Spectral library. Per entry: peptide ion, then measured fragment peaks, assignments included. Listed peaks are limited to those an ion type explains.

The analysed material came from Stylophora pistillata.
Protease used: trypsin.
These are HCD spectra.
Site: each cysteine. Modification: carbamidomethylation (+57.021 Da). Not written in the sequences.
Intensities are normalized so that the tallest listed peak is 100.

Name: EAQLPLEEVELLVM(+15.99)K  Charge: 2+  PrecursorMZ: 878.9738
129.102 <15> "y1-H2O"
130.086 <4> "y1-NH3"
147.113 <9> "y1"
173.092 <4> "a2"
183.076 <11> "b2-H2O"
183.149 <16> "internal-LP-CO"
200.102 <11> "internal-AQ"
211.143 <16> "internal-LP"
214.155 <7> "internal-QL-CO"
215.139 <4> "internal-LE-CO"
242.150 <8> "internal-QL"
243.134 <7> "internal-LE"
294.149 <15> "y2"
311.134 <79> "b3-H2O"
329.145 <90> "b3"
340.188 <11> "internal-PLE"
393.217 <10> "y3"
414.233 <7> "a4"
424.219 <7> "b4-H2O"
442.228 <15> "b4"
469.229 <11> "internal-PLEE"
506.300 <11> "y4"
568.294 <8> "internal-PLEEV"
619.381 <9> "y5"
658.360 <19> "y11++"
697.337 <12> "internal-PLEEVE"
748.421 <9> "y6"
847.494 <3> "y7"
976.534 <9> "y8"
1105.586 <15> "y9"
1218.650 <4> "y10"
1251.719 <64> "y11-CH4SO"
1315.715 <100> "y11"
1428.787 <10> "y12"
Reliability: 0.99

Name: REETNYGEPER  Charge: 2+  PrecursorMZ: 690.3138
136.076 <3> "Y immonium"
157.108 <6> "y1-H2O"
158.093 <2> "y1-NH3"
175.119 <43> "y1"
199.108 <2> "internal-EP-CO"
227.102 <8> "internal-EP"
269.126 <2> "b2-NH3"
286.149 <2> "b2"
384.189 <28> "y3-NH3"
401.215 <49> "y3"
415.194 <6> "b3"
587.277 <3> "y5"
630.281 <2> "b5"
681.317 <15> "parent-H2O++"
681.800 <100> "parent-NH3++"
750.331 <2> "y6"
793.344 <3> "b6"
850.372 <7> "b7"
864.378 <2> "y7"
951.415 <14> "a8"
962.385 <7> "b8-NH3"
965.430 <10> "y8"
979.412 <73> "b8"
1094.472 <8> "y9"
1205.507 <28> "b10"
1223.513 <16> "y10"
Reliability: 0.99

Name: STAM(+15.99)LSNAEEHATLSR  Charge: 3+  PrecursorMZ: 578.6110
145.098 <9> "internal-TA-CO"
155.082 <9> "internal-TA-H2O"
161.092 <27> "a2"
171.077 <41> "b2-H2O"
173.093 <7> "internal-TA"
173.129 <8> "internal-LS-CO"
175.119 <14> "y1"
189.087 <24> "b2"
201.124 <7> "internal-LS"
219.080 <31> "internal-AM(+15.99)"
242.113 <38> "b3-H2O"
260.125 <13> "b3"
262.152 <9> "y2"
273.120 <6> "internal-SNA"
342.693 <14> "y6++"
375.235 <8> "y3"
407.160 <12> "b4"
407.216 <9> "y7++"
471.736 <7> "y8++"
476.283 <29> "y4"
507.254 <19> "y9++"
547.322 <38> "y5"
557.279 <20> "parent-CH4SO+++"
564.276 <31> "y10++"
598.785 <12> "y11-H2O++"
599.274 <10> "y11-NH3++"
607.791 <100> "y11++"
655.825 <10> "y12-NH3++"
664.335 <97> "y12++"
684.382 <35> "y6"
705.856 <15> "y13-CH4SO++"
737.851 <26> "y13++"
741.374 <21> "y14-CH4SO++"
773.371 <21> "y14++"
813.422 <25> "y7"
942.461 <30> "y8"
1013.499 <18> "y9"
1127.548 <18> "y10"
1214.575 <22> "y11"
Reliability: 0.99